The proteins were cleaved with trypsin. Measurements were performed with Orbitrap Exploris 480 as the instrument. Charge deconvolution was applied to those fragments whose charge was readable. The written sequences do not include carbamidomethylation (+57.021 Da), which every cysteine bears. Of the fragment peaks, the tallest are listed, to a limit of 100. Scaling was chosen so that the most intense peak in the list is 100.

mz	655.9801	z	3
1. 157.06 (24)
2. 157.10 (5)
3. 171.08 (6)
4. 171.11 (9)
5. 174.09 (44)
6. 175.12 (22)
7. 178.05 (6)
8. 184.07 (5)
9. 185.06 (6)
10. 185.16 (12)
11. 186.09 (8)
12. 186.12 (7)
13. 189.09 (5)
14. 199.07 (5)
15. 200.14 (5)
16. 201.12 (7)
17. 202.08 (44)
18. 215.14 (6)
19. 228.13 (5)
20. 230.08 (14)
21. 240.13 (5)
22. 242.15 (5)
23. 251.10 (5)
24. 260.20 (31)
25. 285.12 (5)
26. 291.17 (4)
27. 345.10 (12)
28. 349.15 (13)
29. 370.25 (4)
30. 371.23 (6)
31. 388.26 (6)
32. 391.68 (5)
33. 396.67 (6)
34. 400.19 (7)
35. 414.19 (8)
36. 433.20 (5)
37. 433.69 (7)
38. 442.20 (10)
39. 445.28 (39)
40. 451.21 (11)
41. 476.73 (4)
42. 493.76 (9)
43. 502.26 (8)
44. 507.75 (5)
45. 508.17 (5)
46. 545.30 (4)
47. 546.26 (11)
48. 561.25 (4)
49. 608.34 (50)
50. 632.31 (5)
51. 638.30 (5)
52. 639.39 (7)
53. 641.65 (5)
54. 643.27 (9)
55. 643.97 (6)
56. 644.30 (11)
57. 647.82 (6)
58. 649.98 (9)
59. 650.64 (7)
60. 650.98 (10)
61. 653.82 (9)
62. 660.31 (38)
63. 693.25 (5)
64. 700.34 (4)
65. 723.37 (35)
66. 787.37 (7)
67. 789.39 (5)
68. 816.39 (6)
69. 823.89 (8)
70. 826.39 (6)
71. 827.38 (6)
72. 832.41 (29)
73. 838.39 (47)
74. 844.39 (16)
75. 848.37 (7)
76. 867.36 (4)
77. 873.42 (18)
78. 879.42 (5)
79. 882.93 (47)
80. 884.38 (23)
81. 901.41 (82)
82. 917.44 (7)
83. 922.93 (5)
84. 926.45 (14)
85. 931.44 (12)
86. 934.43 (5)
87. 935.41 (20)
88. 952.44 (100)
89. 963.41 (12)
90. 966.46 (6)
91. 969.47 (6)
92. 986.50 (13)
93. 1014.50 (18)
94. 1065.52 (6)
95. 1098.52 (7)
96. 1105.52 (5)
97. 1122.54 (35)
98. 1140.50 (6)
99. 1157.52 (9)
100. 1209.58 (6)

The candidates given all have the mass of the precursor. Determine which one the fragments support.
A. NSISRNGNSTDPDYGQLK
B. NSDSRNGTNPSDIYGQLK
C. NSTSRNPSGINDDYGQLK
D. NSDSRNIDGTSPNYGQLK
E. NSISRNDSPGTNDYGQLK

Candidate C: NSTSRNPSGINDDYGQLK. Match counts for b and y ions: 9 for A, 7 for B, 23 for C, 8 for D and 10 for E.

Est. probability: 99%
Ion assignments: y2 260.20, y3 388.26, y4 445.28, y5 608.34, y6 723.37, y7 838.39, y8 952.44, y8 2+ 476.73, y9 1065.52, y10 1122.54, y11 1209.58, y12 2+ 653.82, y15 2+ 832.41, y16 2+ 882.93, y17 2+ 926.45, b2 202.08, b5 546.26, b6 660.31, b8 844.39, b9 901.41, b9 2+ 451.21, b10 1014.50, b10 2+ 507.75, y3-H2O 370.25, y3-NH3 371.23, y8-H2O 934.43, y8-NH3 935.41, y10-NH3 1105.52, y15-NH3 2+ 823.89, y17-H2O 2+ 917.44, b2-H2O 184.07, b2-NH3 185.06, b3-H2O 285.12, b8-NH3 2+ 414.19, b9-NH3 884.38, b9-H2O 2+ 442.20, a2 174.09, a6 632.31, a8 816.39, a9 873.42, a10 986.50, p-H2O 3+ 649.98, int. ST-H2O 171.08, int. GI 171.11, int. GQ 186.09, int. ST 189.09, int. IN-CO 200.14, int. IN 228.13, int. ND 230.08, int. QL 242.15, int. NDD 345.10, int. YGQ 349.15, int. NDDY 508.17